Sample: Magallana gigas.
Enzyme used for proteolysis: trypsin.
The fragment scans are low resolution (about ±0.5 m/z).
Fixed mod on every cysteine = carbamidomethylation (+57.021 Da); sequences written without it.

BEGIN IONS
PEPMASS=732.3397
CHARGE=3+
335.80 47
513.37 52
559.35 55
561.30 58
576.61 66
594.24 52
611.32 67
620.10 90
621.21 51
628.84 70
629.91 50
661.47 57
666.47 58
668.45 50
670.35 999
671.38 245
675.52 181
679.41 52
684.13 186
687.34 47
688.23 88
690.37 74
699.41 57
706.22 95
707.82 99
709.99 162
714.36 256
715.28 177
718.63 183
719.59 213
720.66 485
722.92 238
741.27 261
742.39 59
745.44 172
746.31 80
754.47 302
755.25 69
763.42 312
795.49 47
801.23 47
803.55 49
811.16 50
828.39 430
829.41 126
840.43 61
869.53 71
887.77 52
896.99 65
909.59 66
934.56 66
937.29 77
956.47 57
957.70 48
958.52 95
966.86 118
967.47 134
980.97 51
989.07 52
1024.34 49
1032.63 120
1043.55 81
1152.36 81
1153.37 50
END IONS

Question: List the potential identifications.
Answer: MMDSNKETSQSQSAPGLNAAK (confident, 99%)

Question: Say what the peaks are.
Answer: 670.35 y7; 741.27 y8; 828.39 y9; 956.47 y10; 1043.55 y11; 909.59 y18 2+; 967.47 y19 2+; 1032.63 y20 2+; 937.29 b8; 1024.34 b9; 1152.36 b10; 620.10 b11 2+; 684.13 b12 2+; 763.42 b14 2+; 840.43 b16 2+; 896.99 b17 2+; 675.52 b12-H2O 2+; 754.47 b14-H2O 2+; 671.38 y7 isotope; 742.39 y8 isotope; 829.41 y9 isotope; 1153.37 b10 isotope

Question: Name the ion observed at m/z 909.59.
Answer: Peak at m/z 909.59, assigned y18 2+: the last 18 residues (SNKETSQSQSAPGLNAAK), charge 2+.

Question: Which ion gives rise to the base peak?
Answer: m/z 670.35: y7, the last 7 residues (PGLNAAK), charge 1+.

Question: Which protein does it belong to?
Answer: Septin-7 (CGI_10003886, K1PCA0), residues 100 to 120.

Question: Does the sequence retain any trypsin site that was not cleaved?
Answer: The number of missed sites is 1: after K6.